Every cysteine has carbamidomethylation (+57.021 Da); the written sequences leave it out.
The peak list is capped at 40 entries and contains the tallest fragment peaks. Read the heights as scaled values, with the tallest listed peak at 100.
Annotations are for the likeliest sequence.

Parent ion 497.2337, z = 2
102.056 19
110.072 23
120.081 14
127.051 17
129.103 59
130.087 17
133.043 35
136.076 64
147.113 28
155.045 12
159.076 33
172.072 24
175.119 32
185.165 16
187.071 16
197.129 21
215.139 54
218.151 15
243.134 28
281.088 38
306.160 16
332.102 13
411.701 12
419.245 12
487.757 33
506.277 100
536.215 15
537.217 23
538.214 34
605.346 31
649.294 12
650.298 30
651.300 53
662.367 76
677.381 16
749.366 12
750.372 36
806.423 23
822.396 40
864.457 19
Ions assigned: {"y1 +R": 175.119, "y2 +M": 306.160, "y3 +I": 419.245, "y4 +S": 506.277, "y5 +V": 605.346, "y6 +G": 662.367, "y7 +C": 822.396, "y7^2+": 411.701, "b2 +GN": 172.072, "b3 +C": 332.102, "b2-NH3": 155.045, "immonium C(cam)": 133.043}
Peptide matches:
1. GNCGVSIMR (99%)
Elemental formula: C38H68N14O13S2; Precursor mass error: -0.3 ppm; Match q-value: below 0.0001; Protein: Uracil phosphoribosyltransferase homolog (Uprt, B1AVZ0); Taxon: Mus musculus

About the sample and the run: Derived from Mus musculus. Recorded for this sample: genotype: wild type; health: healthy. The peptides result from digestion with trypsin. Acquisition: HCD on Q Exactive HF-X.